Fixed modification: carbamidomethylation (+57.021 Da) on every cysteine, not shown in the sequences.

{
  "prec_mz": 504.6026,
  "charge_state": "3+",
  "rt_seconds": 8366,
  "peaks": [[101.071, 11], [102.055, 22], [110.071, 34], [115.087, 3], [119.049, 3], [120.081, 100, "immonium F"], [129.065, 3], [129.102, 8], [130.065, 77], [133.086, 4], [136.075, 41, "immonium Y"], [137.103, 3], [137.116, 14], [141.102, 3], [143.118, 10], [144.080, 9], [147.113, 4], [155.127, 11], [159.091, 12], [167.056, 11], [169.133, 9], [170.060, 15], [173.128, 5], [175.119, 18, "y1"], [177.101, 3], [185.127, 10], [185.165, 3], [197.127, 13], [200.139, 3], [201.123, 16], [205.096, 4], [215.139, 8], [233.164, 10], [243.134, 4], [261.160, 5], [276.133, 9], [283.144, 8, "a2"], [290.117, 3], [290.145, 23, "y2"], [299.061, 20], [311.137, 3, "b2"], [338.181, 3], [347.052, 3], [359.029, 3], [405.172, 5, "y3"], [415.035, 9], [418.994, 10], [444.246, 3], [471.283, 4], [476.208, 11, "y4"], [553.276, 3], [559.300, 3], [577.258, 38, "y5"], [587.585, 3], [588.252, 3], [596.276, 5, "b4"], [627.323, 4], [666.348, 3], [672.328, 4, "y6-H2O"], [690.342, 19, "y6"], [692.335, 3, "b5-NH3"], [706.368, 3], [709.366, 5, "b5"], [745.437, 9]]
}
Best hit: FYRQ[Deamidated]LLLTADDR, probability 99%
Calculated monoisotopic mass: 1510.7780 Da; Mass error: +5.3 ppm; Matched intensity: 39%; Backbone bonds with an ion: 9 of 11; Organism: Homo sapiens; Order not fixed by the main ion series: F1-Y2, R3-Q4

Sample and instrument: The sample was taken from Homo sapiens. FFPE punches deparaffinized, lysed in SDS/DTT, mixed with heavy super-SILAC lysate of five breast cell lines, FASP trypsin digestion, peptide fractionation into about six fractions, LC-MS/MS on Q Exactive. Experimental condition: material: breast tumour tissue (FFPE) spiked with super-SILAC mix. Proteolysis was carried out with trypsin. Method used for fragmentation: HCD.